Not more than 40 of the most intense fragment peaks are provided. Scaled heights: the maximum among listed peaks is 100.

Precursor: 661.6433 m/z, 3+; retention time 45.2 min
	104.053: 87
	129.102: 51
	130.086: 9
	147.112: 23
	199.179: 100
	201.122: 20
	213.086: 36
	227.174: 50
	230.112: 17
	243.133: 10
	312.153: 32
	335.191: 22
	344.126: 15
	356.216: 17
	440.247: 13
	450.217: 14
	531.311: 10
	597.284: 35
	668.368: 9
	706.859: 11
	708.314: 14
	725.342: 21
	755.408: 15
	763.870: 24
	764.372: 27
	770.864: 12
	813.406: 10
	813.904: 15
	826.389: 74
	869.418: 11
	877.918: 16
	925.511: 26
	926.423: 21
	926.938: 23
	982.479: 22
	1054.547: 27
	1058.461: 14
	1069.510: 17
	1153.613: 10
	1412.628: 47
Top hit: MPDVKPDMSGVTQFDSTK (confidence 0.99)
Modifications: none
Chemical formula: C84H135N21O30S2
Precursor mass error: -2.2 ppm
Explained intensity: 60%
Cleavages seen: 13 of 17
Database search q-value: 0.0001
Protein match: Microtubule-associated protein futsch-like (LOC116298974, A0A6P8ICI1)
Protein positions: 118-135
Specificity: one end was not made by the enzyme
Residues whose order the peaks leave open: M1-P2, P6-M8, S16-T17
Annotated peaks:
	104.053: 87 (immonium M)
	129.102: 51 (y(1)-H2O)
	130.086: 9 (y(1)-NH3)
	147.112: 23 (y(1))
	199.179: 100 (unknown)
	201.122: 20 (internal-VT)
	213.086: 36 (internal-PD)
	227.174: 50 (unknown)
	230.112: 17 (internal-TQ)
	243.133: 10 (unknown)
	312.153: 32 (internal-PDV)
	335.191: 22 (y(3))
	344.126: 15 (b(3))
	356.216: 17 (unknown)
	440.247: 13 (internal-PDVK)
	450.217: 14 (y(4))
	531.311: 10 (unknown)
	597.284: 35 (y(5))
	668.368: 9 (unknown)
	706.859: 11 (unknown)
	708.314: 14 (y(6)-NH3)
	725.342: 21 (y(6))
	755.408: 15 (unknown)
	763.870: 24 (unknown)
	764.372: 27 (unknown)
	770.864: 12 (y(14)(2+))
	813.406: 10 (unknown)
	813.904: 15 (unknown)
	826.389: 74 (y(7))
	869.418: 11 (unknown)
	877.918: 16 (y(16)(2+))
	925.511: 26 (unknown)
	926.423: 21 (unknown)
	926.938: 23 (unknown)
	982.479: 22 (y(9))
	1054.547: 27 (unknown)
	1058.461: 14 (b(10))
	1069.510: 17 (y(10))
	1153.613: 10 (unknown)
	1412.628: 47 (y(13))

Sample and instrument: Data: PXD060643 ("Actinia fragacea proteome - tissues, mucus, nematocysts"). Sample source (organism): Actinia fragacea. The sample: extract: SDT buffer protein extract, trypsin digest. For digestion, trypsin was used. The peptide ions were fragmented by HCD; the mass spectrometer was Q Exactive HF.